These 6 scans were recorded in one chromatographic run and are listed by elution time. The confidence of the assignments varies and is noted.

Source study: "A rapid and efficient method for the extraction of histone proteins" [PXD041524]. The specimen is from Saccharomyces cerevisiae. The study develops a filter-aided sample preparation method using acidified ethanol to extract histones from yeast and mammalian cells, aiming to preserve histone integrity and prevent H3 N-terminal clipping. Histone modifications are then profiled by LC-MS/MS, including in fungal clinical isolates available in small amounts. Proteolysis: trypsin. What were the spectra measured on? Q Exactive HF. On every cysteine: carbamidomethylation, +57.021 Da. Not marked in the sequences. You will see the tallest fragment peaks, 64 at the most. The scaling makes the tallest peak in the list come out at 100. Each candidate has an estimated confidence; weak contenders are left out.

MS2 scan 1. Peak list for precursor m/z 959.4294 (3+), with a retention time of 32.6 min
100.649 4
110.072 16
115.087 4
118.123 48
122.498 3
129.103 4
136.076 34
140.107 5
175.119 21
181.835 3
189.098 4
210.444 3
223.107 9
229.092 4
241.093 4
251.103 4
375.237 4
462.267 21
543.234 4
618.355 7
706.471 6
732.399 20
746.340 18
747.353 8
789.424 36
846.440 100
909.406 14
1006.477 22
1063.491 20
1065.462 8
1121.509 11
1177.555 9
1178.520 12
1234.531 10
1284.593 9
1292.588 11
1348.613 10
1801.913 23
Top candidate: YSSSK(prop)HYSSSRSGGGGGGGGCGGGGGVSSLR at M+1 (tentative)
Measured neutral mass: 2875.266 Da (M+1 peak)
Identified fragments:
110.07: H immonium
136.08: Y immonium
175.12: y1
223.11: a2
229.09: internal GGGG
251.10: b2
375.24: y3
462.27: y4
618.36: y6
732.40: y8
746.34: b6
789.42: y9
846.44: y10
909.41: b7
1006.48: y11
1063.49: y12
1065.46: y25^2+
1177.56: y14
1348.61: y17

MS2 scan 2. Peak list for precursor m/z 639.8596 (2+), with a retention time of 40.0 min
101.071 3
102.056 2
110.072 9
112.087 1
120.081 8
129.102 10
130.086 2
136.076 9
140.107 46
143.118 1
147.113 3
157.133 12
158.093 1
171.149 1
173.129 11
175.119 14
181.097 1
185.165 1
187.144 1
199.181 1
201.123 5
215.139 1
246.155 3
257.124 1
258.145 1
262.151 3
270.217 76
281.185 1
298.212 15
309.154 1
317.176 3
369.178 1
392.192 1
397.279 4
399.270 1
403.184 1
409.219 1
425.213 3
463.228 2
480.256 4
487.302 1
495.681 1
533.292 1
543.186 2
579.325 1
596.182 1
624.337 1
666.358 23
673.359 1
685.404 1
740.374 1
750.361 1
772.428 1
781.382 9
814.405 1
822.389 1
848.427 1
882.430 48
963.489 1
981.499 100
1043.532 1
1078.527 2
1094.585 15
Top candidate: K(prop)IVTDSVAYAR (leaning); (prop)-KIVTDSVAYAR (doubtful)
The fragments leave the site open.
Measured neutral mass: 1277.705 Da
Identified fragments (top candidate):
112.09: R-NH3 immonium
136.08: Y immonium
157.13: a1
158.09: y1-NH3
173.13: internal VT-CO
175.12: y1
201.12: internal VT
246.16: y2
258.15: internal SVA
270.22: a2
281.19: b2-NH3
298.21: b2
392.19: y3-NH3
397.28: b3
403.18: internal VTDS
409.22: y3
463.23: y4-NH3
480.26: y4
579.33: y5
666.36: y6
781.38: y7
882.43: y8
963.49: y9-H2O
981.50: y9
1094.59: y10

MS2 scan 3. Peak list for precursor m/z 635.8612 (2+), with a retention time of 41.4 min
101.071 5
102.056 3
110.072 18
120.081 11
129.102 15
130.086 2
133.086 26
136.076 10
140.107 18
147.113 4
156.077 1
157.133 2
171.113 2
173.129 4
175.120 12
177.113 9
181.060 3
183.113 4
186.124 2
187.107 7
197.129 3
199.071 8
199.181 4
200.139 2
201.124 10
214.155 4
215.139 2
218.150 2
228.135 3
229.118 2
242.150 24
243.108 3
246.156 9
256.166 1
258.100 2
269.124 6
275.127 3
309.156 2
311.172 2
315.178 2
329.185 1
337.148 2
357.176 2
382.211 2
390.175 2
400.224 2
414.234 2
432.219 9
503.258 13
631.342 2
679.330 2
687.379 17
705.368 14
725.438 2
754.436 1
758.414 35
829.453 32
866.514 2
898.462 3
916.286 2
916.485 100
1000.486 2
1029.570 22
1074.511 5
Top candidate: AGIISAAK(prop)AGEAR (fairly confident)
Precursor mass error: +2.9 ppm
Explained intensity: 58%
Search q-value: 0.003
Measured neutral mass: 1269.708 Da
Order not fixed by the main ion series: A1-I3, G10-E11
Identified fragments:
101.07: a2
102.06: E immonium
171.11: internal GI
173.13: internal IS-CO
175.12: y1
183.11: internal IS-H2O
201.12: internal IS
214.16: a3
242.15: b3
246.16: y2
256.17: internal AK(prop)
414.23: internal SAAK(prop)
432.22: y4
503.26: y5
687.38: y6
758.41: y7
829.45: y8
916.49: y9
1029.57: y10

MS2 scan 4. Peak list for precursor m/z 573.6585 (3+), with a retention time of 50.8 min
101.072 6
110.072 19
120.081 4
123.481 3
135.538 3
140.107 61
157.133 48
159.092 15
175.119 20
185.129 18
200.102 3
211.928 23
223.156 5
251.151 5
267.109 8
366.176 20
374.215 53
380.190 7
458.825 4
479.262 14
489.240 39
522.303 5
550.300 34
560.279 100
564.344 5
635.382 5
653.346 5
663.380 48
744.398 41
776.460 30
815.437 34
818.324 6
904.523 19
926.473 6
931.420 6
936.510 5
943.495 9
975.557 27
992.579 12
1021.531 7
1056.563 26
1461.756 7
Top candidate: ALVEHIIQAK(prop)ADAQR (fairly confident)
Precursor mass error: +3.6 ppm
Explained intensity: 79%
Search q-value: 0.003
Measured neutral mass: 1717.954 Da
Order not fixed by the main ion series: A1-L2, E4-H5, A13-Q14
Identified fragments:
101.07: Q immonium
110.07: H immonium
157.13: a2
175.12: y1
185.13: b2
200.10: internal QA
223.16: internal HI-CO
251.15: internal HI
267.11: internal EH
366.18: internal VEH
374.22: y3
380.19: internal EHI
479.26: y12^3+
489.24: y4
522.30: a5
550.30: b5
560.28: y5
663.38: b6
744.40: y6
776.46: b7
815.44: y7
904.52: b8
926.47: y8-NH3
943.50: y8
975.56: b9
1056.56: y9

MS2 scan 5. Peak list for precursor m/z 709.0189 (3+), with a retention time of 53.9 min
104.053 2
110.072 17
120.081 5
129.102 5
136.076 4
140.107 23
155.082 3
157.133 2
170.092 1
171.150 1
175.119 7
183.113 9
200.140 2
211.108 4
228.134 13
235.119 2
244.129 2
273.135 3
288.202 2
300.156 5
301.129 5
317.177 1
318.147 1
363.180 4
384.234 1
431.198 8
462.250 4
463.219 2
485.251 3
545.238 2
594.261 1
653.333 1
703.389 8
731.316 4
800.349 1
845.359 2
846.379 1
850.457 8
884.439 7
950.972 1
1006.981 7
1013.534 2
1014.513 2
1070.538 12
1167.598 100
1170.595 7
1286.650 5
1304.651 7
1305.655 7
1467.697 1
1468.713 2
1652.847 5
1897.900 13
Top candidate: INMDK(prop)YHPGYFGK(prop)VGMR (fairly confident)
Precursor mass error: +3.0 ppm
Explained intensity: 74%
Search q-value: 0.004
Measured neutral mass: 2124.035 Da
Order not fixed by the main ion series: I1-N2, M3-K5, G12-K13, G15-M16
Identified fragments:
104.05: M immonium
110.07: H immonium
120.08: F immonium
136.08: Y immonium
155.08: internal PG
175.12: y1
200.14: a2
211.11: b2-NH3
228.13: b2
235.12: internal HP
273.14: internal YH-CO
300.16: internal DK(prop)
301.13: internal YH
363.18: y3
431.20: internal MDK(prop)
462.25: y4
463.22: internal DK(prop)Y
485.25: internal K(prop)YH
545.24: internal NMDK(prop)
594.26: internal MDK(prop)Y
703.39: y6
850.46: y7
1013.53: y8
1070.54: y9
1167.60: y10
1304.65: y11
1305.66: y11 isotope
1467.70: y12
1468.71: y12 isotope
1897.90: y15

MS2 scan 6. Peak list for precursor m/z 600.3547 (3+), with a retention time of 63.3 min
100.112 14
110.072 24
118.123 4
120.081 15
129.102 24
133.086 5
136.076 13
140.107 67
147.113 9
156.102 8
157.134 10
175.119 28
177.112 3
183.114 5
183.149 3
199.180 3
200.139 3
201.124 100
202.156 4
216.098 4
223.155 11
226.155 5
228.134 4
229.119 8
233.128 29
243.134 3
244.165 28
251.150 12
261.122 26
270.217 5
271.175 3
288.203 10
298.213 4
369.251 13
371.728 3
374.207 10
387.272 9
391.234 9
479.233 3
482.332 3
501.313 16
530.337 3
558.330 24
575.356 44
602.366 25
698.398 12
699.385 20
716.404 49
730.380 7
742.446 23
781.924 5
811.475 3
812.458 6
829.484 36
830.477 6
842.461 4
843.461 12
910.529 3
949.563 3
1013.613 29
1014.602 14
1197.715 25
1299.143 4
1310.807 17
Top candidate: DIPYLK(prop)K(prop)LNTNVIR (fairly confident)
Precursor mass error: +3.9 ppm
Explained intensity: 60%
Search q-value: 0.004
Measured neutral mass: 1798.042 Da
Order not fixed by the main ion series: D1-I2, P3-Y4
Identified fragments:
136.08: Y immonium
175.12: y1
200.14: internal LN-CO
201.12: a2
216.10: internal NT
228.13: internal LN
229.12: b2
233.13: internal PY-CO
261.12: internal PY
270.22: internal LK(prop)-CO
271.18: y2-NH3
288.20: y2
298.21: internal LK(prop)
369.25: internal K(prop)K(prop)
374.21: internal IPY
387.27: y3
482.33: internal LK(prop)K(prop)
501.31: y4
558.33: internal PYLK(prop)
602.37: y5
698.40: y6-H2O
699.39: y6-NH3
716.40: y6
742.45: internal PYLK(prop)K(prop)
811.48: y7-H2O
812.46: y7-NH3
829.48: y7
1013.61: y8
1197.72: y9
1310.81: y10